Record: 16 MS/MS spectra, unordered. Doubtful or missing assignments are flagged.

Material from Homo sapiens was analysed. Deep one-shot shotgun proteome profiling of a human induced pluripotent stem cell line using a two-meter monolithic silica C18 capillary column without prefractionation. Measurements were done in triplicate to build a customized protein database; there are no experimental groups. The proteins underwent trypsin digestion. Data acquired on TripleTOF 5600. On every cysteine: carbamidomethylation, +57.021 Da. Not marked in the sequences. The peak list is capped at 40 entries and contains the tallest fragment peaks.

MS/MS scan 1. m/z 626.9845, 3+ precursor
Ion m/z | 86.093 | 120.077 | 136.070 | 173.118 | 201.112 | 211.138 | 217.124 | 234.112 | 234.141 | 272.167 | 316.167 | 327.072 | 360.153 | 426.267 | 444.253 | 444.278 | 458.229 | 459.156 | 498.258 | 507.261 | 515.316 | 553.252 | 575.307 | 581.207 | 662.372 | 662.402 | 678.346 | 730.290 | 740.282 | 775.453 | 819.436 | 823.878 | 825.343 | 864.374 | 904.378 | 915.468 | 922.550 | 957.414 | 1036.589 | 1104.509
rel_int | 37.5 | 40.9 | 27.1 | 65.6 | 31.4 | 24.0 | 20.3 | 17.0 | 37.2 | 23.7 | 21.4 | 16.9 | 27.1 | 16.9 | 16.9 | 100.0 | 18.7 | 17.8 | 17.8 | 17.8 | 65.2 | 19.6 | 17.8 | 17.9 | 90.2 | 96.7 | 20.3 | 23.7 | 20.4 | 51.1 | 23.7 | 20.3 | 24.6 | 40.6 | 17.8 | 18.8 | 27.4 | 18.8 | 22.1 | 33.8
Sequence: SLADDNNLNFLFAPLSK, probability 90%
Calculated monoisotopic mass: 1877.9523 Da
Assignments: y(2) at 234.141 | y(4)-H2O at 426.267 | y(4) at 444.278 | y(5) at 515.316 | y(6) at 662.372 | b(7) at 730.290 | y(7) at 775.453 | y(8) at 922.550 | b(9) at 957.414 | y(9) at 1036.589 | b(10) at 1104.509

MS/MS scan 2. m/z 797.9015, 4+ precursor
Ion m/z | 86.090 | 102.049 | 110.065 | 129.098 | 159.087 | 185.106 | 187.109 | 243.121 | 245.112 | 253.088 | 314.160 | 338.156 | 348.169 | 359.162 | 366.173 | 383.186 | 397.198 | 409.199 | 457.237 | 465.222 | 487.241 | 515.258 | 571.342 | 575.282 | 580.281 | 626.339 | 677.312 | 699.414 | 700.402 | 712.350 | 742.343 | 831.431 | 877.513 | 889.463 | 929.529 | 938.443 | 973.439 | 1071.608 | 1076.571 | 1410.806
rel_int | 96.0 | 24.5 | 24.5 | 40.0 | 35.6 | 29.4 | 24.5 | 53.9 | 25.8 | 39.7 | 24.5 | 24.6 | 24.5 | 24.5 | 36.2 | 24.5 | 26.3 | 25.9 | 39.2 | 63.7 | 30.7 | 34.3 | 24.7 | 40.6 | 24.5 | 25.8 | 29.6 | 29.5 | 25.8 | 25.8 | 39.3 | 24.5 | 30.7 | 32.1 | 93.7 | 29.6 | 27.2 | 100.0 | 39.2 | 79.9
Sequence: DRSGVISDTELQQALSNGTWTPFNPVTVR, probability 60%
Assignments: b(3) at 359.162 | b(5) at 515.258 | b(14)-NH3²⁺ at 742.343 | y(8) at 929.529

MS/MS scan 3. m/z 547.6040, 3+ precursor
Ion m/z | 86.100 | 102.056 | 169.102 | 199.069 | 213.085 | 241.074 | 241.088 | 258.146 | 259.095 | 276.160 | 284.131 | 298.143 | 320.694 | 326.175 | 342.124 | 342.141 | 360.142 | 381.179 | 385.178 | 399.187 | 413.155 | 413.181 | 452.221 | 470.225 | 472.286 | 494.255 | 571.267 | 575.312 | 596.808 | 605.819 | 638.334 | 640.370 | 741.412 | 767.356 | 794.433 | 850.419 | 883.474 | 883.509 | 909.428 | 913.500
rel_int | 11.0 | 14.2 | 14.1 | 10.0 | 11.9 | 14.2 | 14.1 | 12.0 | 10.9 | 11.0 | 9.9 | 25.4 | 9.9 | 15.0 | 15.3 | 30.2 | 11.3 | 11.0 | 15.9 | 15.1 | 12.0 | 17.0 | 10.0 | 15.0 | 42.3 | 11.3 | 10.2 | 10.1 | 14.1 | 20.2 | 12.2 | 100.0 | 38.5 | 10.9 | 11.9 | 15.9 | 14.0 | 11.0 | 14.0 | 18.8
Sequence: (ac)-SETAPAETATPAPVEK, probability 99%
Calculated monoisotopic mass: 1639.7941 Da
Assignments: a(1) at 102.056 | b(2)-H2O at 241.088 | y(2)-H2O at 258.146 | b(2) at 259.095 | y(2) at 276.160 | int(PAE) at 298.143 | y(6)²⁺ at 320.694 | int(PVE) at 326.175 | b(3)-H2O at 342.124 | b(3) at 360.142 | int(ETAP) at 399.187 | int(PAETA) at 470.225 | y(4) at 472.286 | y(12)-H2O²⁺ at 596.808 | y(12)²⁺ at 605.819 | y(6) at 640.370 | y(7) at 741.412 | y(8)-H2O at 794.433 | y(9) at 913.500

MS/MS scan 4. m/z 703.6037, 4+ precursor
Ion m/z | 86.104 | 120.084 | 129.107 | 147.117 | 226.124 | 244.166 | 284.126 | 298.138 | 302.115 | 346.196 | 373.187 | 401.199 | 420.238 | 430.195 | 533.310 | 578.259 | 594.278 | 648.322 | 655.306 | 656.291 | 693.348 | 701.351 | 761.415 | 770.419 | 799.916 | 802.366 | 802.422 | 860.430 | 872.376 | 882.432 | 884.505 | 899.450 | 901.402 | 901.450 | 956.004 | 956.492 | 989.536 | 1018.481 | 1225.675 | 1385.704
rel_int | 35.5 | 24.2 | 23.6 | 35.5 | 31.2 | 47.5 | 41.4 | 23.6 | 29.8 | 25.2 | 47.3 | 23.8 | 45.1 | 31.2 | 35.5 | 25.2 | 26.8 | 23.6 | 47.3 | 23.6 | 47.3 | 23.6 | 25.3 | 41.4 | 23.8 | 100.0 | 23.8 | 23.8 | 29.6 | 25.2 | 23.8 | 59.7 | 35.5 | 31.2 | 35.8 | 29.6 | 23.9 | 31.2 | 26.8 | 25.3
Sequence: LNSDPQFVLAQNVGTTHDLLDICLK, probability 90%
Calculated monoisotopic mass: 2810.4273 Da
Assignments: b(3)-NH3 at 298.138 | int(PQF) at 373.187 | b(4) at 430.195 | y(4) at 533.310 | b(6) at 655.306 | y(12)²⁺ at 693.348 | y(6) at 761.415 | y(14)²⁺ at 799.916 | b(7) at 802.366 | y(16)²⁺ at 899.450 | b(8) at 901.450 | y(17)²⁺ at 956.004 | y(8) at 989.536 | y(12) at 1385.704

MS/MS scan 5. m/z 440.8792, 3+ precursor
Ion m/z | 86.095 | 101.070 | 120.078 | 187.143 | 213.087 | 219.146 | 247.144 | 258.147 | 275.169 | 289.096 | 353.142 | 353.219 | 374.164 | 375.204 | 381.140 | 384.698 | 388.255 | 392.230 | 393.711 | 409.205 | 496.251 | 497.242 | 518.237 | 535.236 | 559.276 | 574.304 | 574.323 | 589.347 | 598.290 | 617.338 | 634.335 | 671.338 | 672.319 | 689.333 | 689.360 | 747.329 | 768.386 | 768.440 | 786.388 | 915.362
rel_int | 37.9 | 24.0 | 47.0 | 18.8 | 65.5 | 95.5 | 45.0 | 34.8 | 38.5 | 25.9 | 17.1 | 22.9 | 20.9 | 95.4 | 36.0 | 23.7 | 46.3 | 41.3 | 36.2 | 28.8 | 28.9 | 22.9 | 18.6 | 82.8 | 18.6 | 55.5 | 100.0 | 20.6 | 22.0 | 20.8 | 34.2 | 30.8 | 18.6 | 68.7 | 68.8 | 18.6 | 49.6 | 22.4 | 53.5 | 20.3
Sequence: FVQCPDGELQK, probability 99%
Calculated monoisotopic mass: 1319.6180 Da
Assignments: immonium L/I at 86.095 | immonium Q at 101.070 | immonium F at 120.078 | int(PD) at 213.087 | a(2) at 219.146 | b(2) at 247.144 | y(2)-NH3 at 258.147 | y(2) at 275.169 | int(QC) at 289.096 | b(3) at 375.204 | y(7)-H2O²⁺ at 384.698 | y(3) at 388.255 | y(7)²⁺ at 393.711 | b(4) at 535.236 | y(5) at 574.323 | y(6)-H2O at 671.338 | y(6)-NH3 at 672.319 | y(6) at 689.333 | y(7)-H2O at 768.386 | y(7) at 786.388 | b(8)-H2O at 915.362

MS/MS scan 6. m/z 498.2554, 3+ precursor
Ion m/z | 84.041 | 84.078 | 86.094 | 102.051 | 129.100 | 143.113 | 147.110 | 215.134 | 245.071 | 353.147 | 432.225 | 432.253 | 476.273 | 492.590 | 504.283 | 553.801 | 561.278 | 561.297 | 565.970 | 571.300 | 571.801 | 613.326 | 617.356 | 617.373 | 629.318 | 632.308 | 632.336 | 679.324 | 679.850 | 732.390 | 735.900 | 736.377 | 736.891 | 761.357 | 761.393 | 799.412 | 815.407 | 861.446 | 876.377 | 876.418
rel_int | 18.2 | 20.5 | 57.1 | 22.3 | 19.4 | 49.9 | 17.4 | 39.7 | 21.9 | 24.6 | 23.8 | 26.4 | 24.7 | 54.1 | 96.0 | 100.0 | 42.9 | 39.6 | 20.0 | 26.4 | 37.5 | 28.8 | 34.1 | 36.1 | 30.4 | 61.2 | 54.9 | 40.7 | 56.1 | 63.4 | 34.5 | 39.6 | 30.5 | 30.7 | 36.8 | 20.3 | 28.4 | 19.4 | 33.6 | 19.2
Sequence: KIFDIDEAEEGVK, probability 99%
Calculated monoisotopic mass: 1491.7457 Da
Assignments: immonium L/I at 86.094 | y(1) at 147.110 | y(4) at 432.253 | p-NH3³⁺ at 492.590 | b(4) at 504.283 | y(5) at 561.297 | b(5) at 617.373 | y(6) at 632.336 | b(6) at 732.390 | y(7) at 761.357 | b(7) at 861.446 | y(8) at 876.377

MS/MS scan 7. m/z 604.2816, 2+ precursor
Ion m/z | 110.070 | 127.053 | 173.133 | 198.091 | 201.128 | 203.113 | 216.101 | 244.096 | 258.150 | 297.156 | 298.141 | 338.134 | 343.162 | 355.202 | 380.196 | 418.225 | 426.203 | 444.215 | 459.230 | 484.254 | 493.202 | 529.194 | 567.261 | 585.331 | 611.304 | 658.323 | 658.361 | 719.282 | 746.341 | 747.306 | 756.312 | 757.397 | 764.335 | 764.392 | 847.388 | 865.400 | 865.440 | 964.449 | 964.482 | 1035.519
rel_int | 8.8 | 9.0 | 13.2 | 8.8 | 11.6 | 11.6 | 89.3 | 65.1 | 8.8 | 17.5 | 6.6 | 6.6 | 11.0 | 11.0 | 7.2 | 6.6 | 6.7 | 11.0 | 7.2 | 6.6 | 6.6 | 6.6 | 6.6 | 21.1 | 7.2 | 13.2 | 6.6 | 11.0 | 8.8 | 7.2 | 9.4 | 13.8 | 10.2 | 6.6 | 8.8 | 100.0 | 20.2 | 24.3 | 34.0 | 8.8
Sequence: ENVTMDEIEK, probability 90%
Calculated monoisotopic mass: 1206.5438 Da
Assignments: a(2) at 216.101 | b(2) at 244.096 | y(2)-H2O at 258.150 | b(3) at 343.162 | b(4)-H2O at 426.203 | b(4) at 444.215 | y(6)-H2O at 746.341 | y(6) at 764.335 | y(7)-H2O at 847.388 | y(7) at 865.400 | y(8) at 964.482

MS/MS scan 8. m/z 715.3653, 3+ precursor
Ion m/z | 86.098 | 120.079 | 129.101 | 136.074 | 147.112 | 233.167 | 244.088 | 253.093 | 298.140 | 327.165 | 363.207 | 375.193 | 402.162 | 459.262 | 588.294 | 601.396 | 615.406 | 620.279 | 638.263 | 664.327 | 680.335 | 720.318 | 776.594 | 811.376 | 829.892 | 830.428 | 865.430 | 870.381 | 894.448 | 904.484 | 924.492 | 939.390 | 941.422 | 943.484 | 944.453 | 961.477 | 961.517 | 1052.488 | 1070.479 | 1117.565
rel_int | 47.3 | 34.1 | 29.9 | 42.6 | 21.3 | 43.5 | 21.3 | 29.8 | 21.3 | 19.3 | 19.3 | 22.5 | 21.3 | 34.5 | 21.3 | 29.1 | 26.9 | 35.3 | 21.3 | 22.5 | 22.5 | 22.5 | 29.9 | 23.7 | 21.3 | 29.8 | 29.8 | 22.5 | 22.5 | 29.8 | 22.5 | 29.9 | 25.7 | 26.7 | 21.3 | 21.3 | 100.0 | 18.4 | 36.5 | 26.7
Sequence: GAAASGPGEDGSLLGSSEILEVK, probability 90%
Calculated monoisotopic mass: 2143.0645 Da
Assignments: immonium L/I at 86.098 | y(1)-H2O at 129.101 | y(1) at 147.112 | y(5) at 601.396 | y(17)²⁺ at 865.430 | y(8) at 904.484 | b(12)-H2O at 939.390 | y(9) at 961.517 | b(13) at 1070.479

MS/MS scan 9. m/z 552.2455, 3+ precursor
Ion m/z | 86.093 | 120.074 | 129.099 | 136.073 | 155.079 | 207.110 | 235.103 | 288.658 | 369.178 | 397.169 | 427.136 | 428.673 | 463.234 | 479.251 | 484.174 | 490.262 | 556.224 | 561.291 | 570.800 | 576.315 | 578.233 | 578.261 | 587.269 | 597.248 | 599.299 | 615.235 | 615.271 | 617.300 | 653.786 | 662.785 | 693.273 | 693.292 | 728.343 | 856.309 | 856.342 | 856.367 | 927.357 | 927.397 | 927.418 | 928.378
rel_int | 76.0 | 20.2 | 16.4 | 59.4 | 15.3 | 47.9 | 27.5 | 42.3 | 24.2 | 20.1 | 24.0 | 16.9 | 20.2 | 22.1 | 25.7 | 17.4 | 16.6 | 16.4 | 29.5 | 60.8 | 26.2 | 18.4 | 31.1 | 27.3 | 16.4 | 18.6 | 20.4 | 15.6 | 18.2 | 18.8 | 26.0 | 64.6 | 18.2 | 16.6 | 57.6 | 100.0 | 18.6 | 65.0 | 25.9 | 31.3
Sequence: EAEDGIIAYDDCGVK, probability 90%
Calculated monoisotopic mass: 1653.7192 Da
Assignments: immonium Y at 136.073 | y(7)²⁺ at 428.673 | y(4) at 463.234 | b(5)-H2O at 484.174 | y(5) at 578.261 | a(6) at 587.269 | b(6)-H2O at 597.248 | b(6) at 615.271 | y(6) at 693.292 | b(7) at 728.343 | y(7) at 856.342 | y(8) at 927.397

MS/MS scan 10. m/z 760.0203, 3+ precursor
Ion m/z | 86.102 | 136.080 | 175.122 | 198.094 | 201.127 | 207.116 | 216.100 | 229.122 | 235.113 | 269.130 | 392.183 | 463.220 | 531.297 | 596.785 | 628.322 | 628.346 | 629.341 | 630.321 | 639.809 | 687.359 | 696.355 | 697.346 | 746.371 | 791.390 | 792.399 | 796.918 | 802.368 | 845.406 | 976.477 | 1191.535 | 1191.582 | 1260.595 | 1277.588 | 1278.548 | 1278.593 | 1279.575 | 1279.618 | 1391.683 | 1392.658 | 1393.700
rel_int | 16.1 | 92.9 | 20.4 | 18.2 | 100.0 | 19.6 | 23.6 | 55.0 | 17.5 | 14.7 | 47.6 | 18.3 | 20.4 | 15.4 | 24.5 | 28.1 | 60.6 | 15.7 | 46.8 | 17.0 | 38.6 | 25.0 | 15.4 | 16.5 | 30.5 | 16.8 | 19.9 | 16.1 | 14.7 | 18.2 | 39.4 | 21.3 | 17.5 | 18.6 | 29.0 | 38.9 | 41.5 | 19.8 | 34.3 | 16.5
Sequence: TVSLKTEGPYDSLDYMTTTR, probability 60%
Assignments: y(1) at 175.122 | b(12)²⁺ at 639.809 | b(13)-H2O²⁺ at 687.359 | b(13)²⁺ at 696.355 | b(11) at 1191.582 | b(12)-H2O at 1260.595 | b(12) at 1278.593 | b(13) at 1391.683

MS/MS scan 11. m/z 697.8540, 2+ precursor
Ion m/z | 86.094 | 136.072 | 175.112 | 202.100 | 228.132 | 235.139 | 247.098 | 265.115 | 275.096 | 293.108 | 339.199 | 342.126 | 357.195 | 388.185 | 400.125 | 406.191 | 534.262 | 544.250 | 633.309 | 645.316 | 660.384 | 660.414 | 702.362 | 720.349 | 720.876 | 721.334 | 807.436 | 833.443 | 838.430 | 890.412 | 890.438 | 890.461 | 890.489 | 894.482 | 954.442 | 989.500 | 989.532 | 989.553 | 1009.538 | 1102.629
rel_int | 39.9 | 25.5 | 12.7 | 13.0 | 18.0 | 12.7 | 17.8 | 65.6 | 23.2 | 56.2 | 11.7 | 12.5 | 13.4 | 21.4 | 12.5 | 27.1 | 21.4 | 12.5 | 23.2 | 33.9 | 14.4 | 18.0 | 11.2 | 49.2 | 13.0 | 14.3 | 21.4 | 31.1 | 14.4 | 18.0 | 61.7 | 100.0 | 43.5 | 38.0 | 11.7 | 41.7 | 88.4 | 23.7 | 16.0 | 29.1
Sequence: EYIVGLSVETER, probability 99%
Calculated monoisotopic mass: 1393.7089 Da
Assignments: immonium L/I at 86.094 | a(2) at 265.115 | b(2) at 293.108 | b(3)-H2O at 388.185 | b(3) at 406.191 | y(4) at 534.262 | y(5) at 633.309 | y(6) at 720.349 | y(7) at 833.443 | y(8) at 890.461 | y(9) at 989.532 | y(10) at 1102.629

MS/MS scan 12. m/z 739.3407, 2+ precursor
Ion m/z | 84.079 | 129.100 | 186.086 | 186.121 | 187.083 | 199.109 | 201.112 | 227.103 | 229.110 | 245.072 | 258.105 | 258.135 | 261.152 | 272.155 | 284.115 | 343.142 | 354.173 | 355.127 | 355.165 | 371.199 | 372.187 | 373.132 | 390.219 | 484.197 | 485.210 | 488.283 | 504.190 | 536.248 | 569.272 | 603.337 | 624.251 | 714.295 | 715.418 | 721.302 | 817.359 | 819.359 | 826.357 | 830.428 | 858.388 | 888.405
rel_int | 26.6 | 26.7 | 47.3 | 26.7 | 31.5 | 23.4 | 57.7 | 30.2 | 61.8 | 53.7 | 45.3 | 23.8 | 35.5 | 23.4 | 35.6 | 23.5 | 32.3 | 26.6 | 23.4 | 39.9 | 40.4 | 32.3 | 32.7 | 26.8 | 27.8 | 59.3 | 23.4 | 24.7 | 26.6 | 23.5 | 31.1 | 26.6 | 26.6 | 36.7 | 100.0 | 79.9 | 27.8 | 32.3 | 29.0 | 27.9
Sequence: unknown

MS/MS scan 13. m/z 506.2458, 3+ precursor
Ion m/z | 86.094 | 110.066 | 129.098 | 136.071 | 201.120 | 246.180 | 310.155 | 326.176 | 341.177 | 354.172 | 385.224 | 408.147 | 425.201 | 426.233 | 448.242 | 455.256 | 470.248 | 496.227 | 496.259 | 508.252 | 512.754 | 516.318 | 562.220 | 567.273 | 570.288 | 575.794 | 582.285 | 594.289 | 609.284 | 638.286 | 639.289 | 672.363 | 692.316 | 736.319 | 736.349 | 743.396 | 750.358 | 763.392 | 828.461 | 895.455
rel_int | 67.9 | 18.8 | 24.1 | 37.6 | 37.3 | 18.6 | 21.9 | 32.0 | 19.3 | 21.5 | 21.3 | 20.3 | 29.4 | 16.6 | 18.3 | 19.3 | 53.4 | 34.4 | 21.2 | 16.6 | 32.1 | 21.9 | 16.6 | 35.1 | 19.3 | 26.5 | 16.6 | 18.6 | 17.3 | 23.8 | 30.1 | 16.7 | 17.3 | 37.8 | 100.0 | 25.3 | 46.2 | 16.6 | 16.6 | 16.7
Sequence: unassigned

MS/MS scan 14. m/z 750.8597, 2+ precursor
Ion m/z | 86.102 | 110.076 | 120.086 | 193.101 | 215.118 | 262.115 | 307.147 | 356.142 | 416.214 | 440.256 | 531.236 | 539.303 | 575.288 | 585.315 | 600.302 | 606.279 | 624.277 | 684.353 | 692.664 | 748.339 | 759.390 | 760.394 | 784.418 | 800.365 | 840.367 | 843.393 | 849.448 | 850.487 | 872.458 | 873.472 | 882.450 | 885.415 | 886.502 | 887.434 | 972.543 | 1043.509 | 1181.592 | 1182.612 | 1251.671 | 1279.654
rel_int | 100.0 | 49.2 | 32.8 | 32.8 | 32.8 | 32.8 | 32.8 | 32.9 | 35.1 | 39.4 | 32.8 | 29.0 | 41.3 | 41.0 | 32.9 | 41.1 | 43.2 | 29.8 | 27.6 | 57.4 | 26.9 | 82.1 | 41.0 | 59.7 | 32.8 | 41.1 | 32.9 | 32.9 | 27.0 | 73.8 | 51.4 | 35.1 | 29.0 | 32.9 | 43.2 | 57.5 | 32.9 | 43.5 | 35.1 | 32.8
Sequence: no peptide assigned

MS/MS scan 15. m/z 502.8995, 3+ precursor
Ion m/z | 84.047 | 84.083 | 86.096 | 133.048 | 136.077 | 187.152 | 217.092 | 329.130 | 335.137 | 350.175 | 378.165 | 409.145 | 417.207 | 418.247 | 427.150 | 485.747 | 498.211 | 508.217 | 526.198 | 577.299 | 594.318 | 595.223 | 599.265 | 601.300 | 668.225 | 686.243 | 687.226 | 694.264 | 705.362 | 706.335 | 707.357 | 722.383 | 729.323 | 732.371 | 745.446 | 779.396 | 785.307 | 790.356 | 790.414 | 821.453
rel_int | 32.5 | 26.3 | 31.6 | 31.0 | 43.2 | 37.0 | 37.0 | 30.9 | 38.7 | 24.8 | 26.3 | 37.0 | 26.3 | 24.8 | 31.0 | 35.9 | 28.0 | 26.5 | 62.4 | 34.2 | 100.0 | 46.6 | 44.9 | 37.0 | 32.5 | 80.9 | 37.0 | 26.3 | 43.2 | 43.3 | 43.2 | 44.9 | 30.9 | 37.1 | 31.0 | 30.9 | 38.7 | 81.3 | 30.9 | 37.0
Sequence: EHCVCVQGNYIK, probability 60%
Assignments: immonium L/I at 86.096 | immonium Y at 136.077 | int(GNY) at 335.137 | a(4) at 498.211 | b(4) at 526.198 | y(5)-NH3 at 577.299 | y(5) at 594.318 | b(5)-H2O at 668.225 | b(5) at 686.243 | y(6)-NH3 at 705.362 | y(6) at 722.383 | b(6) at 785.307 | y(7) at 821.453

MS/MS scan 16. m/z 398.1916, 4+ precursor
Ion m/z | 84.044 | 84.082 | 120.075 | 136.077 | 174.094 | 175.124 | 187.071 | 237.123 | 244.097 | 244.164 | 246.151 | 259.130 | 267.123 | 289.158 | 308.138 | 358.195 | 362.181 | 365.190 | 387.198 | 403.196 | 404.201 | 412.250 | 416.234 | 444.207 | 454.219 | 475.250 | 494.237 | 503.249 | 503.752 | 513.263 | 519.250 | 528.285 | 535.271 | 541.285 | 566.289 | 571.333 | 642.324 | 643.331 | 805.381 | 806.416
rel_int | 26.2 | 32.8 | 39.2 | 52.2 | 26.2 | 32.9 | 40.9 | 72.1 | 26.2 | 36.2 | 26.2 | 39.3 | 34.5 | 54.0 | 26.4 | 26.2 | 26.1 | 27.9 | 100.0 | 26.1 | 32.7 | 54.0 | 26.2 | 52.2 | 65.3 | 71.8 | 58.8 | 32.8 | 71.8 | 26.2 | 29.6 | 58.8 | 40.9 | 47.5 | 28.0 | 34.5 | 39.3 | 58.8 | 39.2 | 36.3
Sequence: none found